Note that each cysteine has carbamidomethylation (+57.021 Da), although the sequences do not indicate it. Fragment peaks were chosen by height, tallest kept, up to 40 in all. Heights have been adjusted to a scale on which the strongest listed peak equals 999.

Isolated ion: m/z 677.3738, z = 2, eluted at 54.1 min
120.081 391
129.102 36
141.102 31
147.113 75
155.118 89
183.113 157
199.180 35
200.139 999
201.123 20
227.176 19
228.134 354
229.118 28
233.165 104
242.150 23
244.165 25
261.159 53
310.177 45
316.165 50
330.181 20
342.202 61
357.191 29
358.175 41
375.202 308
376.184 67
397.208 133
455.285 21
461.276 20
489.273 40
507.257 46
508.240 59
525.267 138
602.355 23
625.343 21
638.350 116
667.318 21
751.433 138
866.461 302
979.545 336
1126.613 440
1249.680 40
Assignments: y1 +K = 147.113, y2 +Y = 310.177, y3 +S = 397.208, y4 +Q = 525.267, y5 +L = 638.350, y6 +L = 751.433, y7 +D = 866.461, y8 +L = 979.545, y9 +F = 1126.613, b2 +NL = 228.134, b3 +F = 375.202, y1-H2O = 129.102, y4-H2O = 507.257, y4-NH3 = 508.240, b3-H2O = 357.191, b3-NH3 = 358.175, a2 = 200.139, internal-LL-CO = 199.180, internal-LD-CO = 201.123, internal-LL = 227.176, internal-LD = 229.118, internal-LF-CO = 233.165, internal-LQ = 242.150, internal-LF = 261.159, internal-LDL = 342.202, internal-FLD = 376.184, internal-LDLL = 455.285, internal-LFLD = 489.273, imm. F = 120.081
Suggested sequence: NLFLDLLQSYK
Posterior probability: 99%
PTMs: none; Precursor error: -0.7 ppm; Matched intensity: 90%; Cleavages seen: 9 of 10; Source protein: Sorting nexin-8 (SNX8, Q9Y5X2); Stretches of unproven order: N1-L2

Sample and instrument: Species of origin: Homo sapiens. Recorded for this sample: run type: fraction series; strain: Hep3B; material: cells; health: hepatocellular carcinoma; method: Q Exactive, data-dependent LC-MS/MS; fraction: fraction 20. Ion dissociation was performed by HCD.